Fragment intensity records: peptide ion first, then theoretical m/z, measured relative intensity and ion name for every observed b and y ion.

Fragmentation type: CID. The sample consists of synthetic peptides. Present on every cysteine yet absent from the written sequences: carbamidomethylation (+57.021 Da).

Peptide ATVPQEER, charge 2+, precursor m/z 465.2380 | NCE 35
173.092 = 30 (b(2))
272.160 = 40 (b(3))
329.661 = 610 (y(5)^2)
379.196 = 310 (y(6)^2)
433.204 = 20 (y(3))
561.263 = 20 (y(4))
658.315 = 1000 (y(5))
757.384 = 100 (y(6))

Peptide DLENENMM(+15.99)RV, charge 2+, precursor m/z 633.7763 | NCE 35
229.118 = 172 (b(2))
274.187 = 241 (y(2))
358.161 = 207 (b(3))
421.223 = 379 (y(3))
455.199 = 52 (y(7)^2)
472.204 = 86 (b(4))
519.721 = 517 (y(8)^2)
552.263 = 293 (y(4))
575.237 = 1000 (b(9)^2)
601.246 = 500 (b(5))
666.306 = 466 (y(5))
715.289 = 69 (b(6))
795.349 = 224 (y(6))
846.330 = 103 (b(7))
909.392 = 621 (y(7))
993.365 = 121 (b(8))
1038.434 = 190 (y(8))

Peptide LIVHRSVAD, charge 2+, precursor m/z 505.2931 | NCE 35
205.082 = 50 (y(2))
227.175 = 260 (b(2))
326.244 = 170 (b(3))
342.675 = 130 (y(6)^2)
353.722 = 90 (b(6)^2)
391.182 = 20 (y(4))
392.209 = 1000 (y(7)^2)
403.256 = 450 (b(7)^2)
438.774 = 760 (b(8)^2)
448.751 = 160 (y(8)^2)
463.303 = 80 (b(4))
547.283 = 220 (y(5))
619.404 = 50 (b(5))
684.342 = 450 (y(6))
706.436 = 40 (b(6))
783.411 = 720 (y(7))
805.504 = 80 (b(7))
876.541 = 20 (b(8))
896.495 = 10 (y(8))

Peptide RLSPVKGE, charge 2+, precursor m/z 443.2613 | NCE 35
148.060 = 20 (y(1))
205.082 = 160 (y(2))
270.192 = 20 (b(2))
333.177 = 250 (y(3))
357.224 = 90 (b(3))
365.211 = 20 (y(7)^2)
369.735 = 210 (b(7)^2)
432.245 = 30 (y(4))
529.298 = 30 (y(5))
553.346 = 1000 (b(5))
616.330 = 10 (y(6))
681.441 = 400 (b(6))
729.414 = 10 (y(7))

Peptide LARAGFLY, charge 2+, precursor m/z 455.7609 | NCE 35
182.081 = 440 (y(1))
185.128 = 20 (b(2))
295.165 = 130 (y(2))
308.682 = 10 (b(6)^2)
341.230 = 60 (b(3))
365.224 = 150 (b(7)^2)
412.267 = 10 (b(4))
442.234 = 10 (y(3))
469.288 = 30 (b(5))
570.292 = 30 (y(5))
616.357 = 250 (b(6))
726.393 = 60 (y(6))
729.441 = 1000 (b(7))
797.430 = 20 (y(7))

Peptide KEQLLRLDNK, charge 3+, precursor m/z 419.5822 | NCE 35
147.113 = 56 (y(1))
245.137 = 14 (y(4)^2)
258.145 = 28 (b(2))
261.156 = 556 (y(2))
323.188 = 28 (y(5)^2)
376.183 = 111 (y(3))
379.730 = 28 (y(6)^2)
384.740 = 42 (b(6)^2)
386.203 = 28 (b(3))
436.272 = 83 (y(7)^2)
441.282 = 28 (b(7)^2)
489.267 = 56 (y(4))
498.795 = 653 (b(8)^2)
499.287 = 528 (b(4))
500.301 = 306 (y(8)^2)
555.817 = 833 (b(9)^2)
564.822 = 1000 (y(9)^2)
612.372 = 28 (b(5))
758.452 = 14 (y(6))
871.536 = 28 (y(7))

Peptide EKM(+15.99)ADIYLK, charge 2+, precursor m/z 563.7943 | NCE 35
423.260 = 167 (y(3))
499.273 = 333 (y(8)^2)
536.344 = 833 (y(4))
591.244 = 333 (b(5))
651.371 = 167 (y(5))
722.408 = 500 (y(6))
869.444 = 1000 (y(7))
980.476 = 167 (b(8))

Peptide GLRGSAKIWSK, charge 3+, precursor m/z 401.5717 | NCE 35
147.113 = 127 (y(1))
171.113 = 159 (b(2))
234.145 = 159 (y(2))
267.158 = 222 (y(4)^2)
271.656 = 32 (b(6)^2)
327.214 = 63 (b(3))
331.205 = 111 (y(5)^2)
335.703 = 175 (b(7)^2)
366.724 = 63 (y(6)^2)
384.235 = 127 (b(4))
392.245 = 492 (b(8)^2)
420.224 = 651 (y(3))
438.751 = 32 (y(8)^2)
471.267 = 206 (b(5))
485.285 = 190 (b(9)^2)
516.801 = 1000 (y(9)^2)
528.801 = 254 (b(10)^2)
533.308 = 714 (y(4))
542.305 = 810 (b(6))
573.343 = 48 (y(10)^2)
661.403 = 48 (y(5))
670.399 = 397 (b(7))
783.484 = 63 (b(8))

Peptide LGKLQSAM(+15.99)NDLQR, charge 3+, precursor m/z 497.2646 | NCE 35
171.113 = 20 (b(2))
175.119 = 100 (y(1))
270.679 = 20 (b(5)^2)
299.208 = 80 (b(3))
303.178 = 180 (y(2))
314.195 = 20 (b(6)^2)
323.169 = 40 (y(5)^2)
349.713 = 110 (b(7)^2)
396.687 = 500 (y(6)^2)
412.292 = 100 (b(4))
416.262 = 380 (y(3))
423.231 = 140 (b(8)^2)
432.206 = 160 (y(7)^2)
475.722 = 1000 (y(8)^2)
480.253 = 130 (b(9)^2)
531.289 = 310 (y(4))
537.766 = 290 (b(10)^2)
539.751 = 60 (y(9)^2)
540.350 = 380 (b(5))
594.308 = 50 (b(11)^2)
596.293 = 70 (y(10)^2)
627.382 = 90 (b(6))
645.331 = 710 (y(5))
658.337 = 90 (b(12)^2)
660.340 = 150 (y(11)^2)
688.851 = 700 (y(12)^2)
698.420 = 210 (b(7))
792.367 = 410 (y(6))
845.455 = 40 (b(8))
863.404 = 10 (y(7))
950.436 = 30 (y(8))